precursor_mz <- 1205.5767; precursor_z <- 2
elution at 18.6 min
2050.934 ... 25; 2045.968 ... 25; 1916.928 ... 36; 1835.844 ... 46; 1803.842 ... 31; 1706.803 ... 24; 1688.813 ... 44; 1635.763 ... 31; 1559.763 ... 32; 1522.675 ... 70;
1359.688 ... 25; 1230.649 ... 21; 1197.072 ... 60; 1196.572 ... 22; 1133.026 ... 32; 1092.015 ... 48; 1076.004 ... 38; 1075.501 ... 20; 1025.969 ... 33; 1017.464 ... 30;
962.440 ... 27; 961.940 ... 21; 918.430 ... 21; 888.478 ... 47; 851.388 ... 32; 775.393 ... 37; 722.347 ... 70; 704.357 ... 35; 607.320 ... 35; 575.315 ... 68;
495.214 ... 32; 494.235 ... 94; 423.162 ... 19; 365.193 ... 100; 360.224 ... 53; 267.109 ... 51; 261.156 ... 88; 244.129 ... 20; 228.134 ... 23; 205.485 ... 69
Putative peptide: VQHELDEAEERADIAESQVNK [near certain, 99%]
Elemental formula: C99H160N30O40
Error: -0.8 ppm
Share of listed intensity explained: 91%
Neutral mass: 2409.139 Da
Order not fixed by the main ion series: V1-Q2, A8-E9, R11-D13, N20-K21
Annotation:
  365.193 b3+
  494.235 b4+
  261.156 y2+
  722.347 b6+
  1522.675 b13+
  575.315 y5+
  1197.072 prec-NH3++
  360.224 y3+
  267.109 HE internal
  1092.015 y19++
  888.478 y8+
  1835.844 b16+
  1688.813 y15+
  1076.004 b19++ isotope
  775.393 y7+
  1916.928 y17+
  704.357 y6+
  607.320 b5+
  1025.969 b18++
  1559.763 y14+
  851.388 b7+
  1635.763 b14+
  1803.842 y16+
  1017.464 b18-NH3++
  962.440 b17++ isotope
  1359.688 y12+
  2045.968 y18+
  2050.934 b18+
  1706.803 b15+
  228.134 b2+
  1196.572 prec-H2O++
  1230.649 y11+
  961.940 b17++
  918.430 b16++
  244.129 y2-NH3+
  1075.501 b19++

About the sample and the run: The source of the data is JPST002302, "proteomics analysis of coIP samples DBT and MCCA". Origin (species): Mus musculus. Sample conditions: genotype: wild type; treatment: IgG control pull-down. The proteins had been digested by trypsin. Fragmentation by HCD; spectra measured on Q Exactive.